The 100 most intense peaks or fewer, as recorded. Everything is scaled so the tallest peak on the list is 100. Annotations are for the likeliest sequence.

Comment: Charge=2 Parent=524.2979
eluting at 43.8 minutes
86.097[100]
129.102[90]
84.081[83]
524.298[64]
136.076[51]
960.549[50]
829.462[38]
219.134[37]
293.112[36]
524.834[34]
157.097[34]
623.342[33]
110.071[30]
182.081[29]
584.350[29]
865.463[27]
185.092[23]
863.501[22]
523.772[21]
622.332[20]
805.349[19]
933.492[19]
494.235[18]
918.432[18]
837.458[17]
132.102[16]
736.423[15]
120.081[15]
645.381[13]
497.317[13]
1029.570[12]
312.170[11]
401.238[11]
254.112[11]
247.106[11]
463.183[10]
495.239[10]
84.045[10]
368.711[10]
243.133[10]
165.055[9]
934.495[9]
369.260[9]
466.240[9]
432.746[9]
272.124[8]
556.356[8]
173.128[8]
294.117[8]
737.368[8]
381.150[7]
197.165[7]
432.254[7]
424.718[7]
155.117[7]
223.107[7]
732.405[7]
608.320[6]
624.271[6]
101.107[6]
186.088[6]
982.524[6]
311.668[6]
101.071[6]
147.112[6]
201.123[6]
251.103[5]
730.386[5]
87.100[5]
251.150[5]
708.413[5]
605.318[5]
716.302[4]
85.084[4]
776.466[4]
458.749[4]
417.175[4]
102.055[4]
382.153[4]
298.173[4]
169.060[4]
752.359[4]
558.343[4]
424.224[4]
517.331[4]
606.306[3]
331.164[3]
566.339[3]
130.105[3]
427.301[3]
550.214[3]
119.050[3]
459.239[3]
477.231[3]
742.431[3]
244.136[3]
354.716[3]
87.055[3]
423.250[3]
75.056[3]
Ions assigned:
132.102	y1 +L
219.134	y2 +S
517.331	y5 +KAV
776.466	y7 +MK
863.501	y8 +S
432.254	y8++
960.549	y9 +P
185.092	b2 +SP
272.124	b3 +S
730.386	b7
829.462	b8 +V
458.749	b9++ +S
201.123	y2-H2O
423.250	y8-H2O++
254.112	b3-H2O
157.097	a2
524.298	p++
427.301	int. KKAV
84.081	imm(K-NH3)
86.097	imm(L/I)
101.107	imm(K)
85.084	imm(K-NH3) 13C
87.100	imm(L/I) 13C
Assignment: SPSMKKAVSL
Match probability: 99%
Molecular formula: C45H82N12O14S | Precursor error: +1.7 ppm | Protein match: COMM domain-containing protein 10 (COMMD10, Q9Y6G5) | Neutral mass: 1046.581 Da

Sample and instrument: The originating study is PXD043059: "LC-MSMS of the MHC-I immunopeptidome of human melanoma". The sample under study is from Homo sapiens. Experimental condition: extract: MHC class I immunoprecipitated peptides. The experiment did not involve protease digestion of the sample. Run on orbitrap.